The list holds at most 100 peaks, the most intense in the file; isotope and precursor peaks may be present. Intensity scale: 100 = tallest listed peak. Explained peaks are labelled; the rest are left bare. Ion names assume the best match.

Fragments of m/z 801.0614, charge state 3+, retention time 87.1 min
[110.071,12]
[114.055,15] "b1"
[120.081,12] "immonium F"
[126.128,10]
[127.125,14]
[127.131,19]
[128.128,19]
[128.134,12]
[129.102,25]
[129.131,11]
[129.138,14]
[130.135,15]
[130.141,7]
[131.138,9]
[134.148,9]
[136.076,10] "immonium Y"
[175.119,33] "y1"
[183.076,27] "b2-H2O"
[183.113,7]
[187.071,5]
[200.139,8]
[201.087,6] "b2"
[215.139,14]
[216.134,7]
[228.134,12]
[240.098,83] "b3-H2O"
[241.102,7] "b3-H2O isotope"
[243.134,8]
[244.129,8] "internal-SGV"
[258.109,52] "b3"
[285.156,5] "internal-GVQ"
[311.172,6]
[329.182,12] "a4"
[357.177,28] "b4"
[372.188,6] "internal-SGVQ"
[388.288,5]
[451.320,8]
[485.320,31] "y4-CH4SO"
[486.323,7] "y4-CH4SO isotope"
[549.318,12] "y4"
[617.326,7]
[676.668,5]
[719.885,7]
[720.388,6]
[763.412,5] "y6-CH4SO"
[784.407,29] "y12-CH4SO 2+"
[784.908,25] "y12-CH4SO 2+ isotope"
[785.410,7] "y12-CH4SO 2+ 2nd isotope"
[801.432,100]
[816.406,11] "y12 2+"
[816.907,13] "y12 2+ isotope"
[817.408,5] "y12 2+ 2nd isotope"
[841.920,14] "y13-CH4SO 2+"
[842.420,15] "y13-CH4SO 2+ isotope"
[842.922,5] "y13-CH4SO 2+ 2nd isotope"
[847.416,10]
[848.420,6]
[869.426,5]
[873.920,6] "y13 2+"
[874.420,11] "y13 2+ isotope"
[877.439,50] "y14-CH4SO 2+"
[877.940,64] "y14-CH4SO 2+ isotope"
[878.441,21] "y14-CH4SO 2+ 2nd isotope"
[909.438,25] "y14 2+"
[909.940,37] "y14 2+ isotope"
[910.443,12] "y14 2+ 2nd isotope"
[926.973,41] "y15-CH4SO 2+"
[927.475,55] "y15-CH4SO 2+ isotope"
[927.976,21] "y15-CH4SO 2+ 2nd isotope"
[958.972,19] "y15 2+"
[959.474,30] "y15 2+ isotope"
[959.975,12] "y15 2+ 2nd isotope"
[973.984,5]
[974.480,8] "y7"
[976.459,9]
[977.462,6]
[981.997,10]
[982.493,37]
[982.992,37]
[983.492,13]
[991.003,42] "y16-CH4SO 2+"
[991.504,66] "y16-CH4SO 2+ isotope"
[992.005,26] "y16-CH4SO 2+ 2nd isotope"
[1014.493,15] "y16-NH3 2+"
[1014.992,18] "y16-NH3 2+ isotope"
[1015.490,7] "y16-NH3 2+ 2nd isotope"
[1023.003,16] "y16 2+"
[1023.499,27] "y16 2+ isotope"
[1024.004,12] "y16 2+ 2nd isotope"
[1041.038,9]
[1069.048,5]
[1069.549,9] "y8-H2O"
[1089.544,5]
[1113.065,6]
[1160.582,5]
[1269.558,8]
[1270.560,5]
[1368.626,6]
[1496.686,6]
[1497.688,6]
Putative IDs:
* (+42.01)-ASGVQVADEVC(+57.02)RIFYDM(+15.99)KVR (prob. 99%)
Formula: C103H165N29O33S2 | Monoisotopic mass: 2400.1566 Da | Mass error: +2.4 ppm | Intensity explained: 66% | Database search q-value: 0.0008 | Protein match: Destrin (Dstn, Q9R0P5) | Taxon: Mus musculus

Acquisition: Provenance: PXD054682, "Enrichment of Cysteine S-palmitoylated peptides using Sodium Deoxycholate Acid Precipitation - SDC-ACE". The study's record names Acyrthosiphon pisum and Mus musculus. Sample conditions: material: tissue membrane protein fraction (pooled TMT mix of six tissues); tmt channels: kidney, heart, brain, liver, brown adipose tissue, white adipose tissue (2 replicates each), tissue mixture; extract: SDC-ACE enriched de-palmitoylated peptides; method: TMTpro labelling, high pH RP fractionation, Orbitrap Exploris 480, HCD; fraction: high pH fraction 03. The sample was digested using trypsin. MS2 fragmentation method: HCD.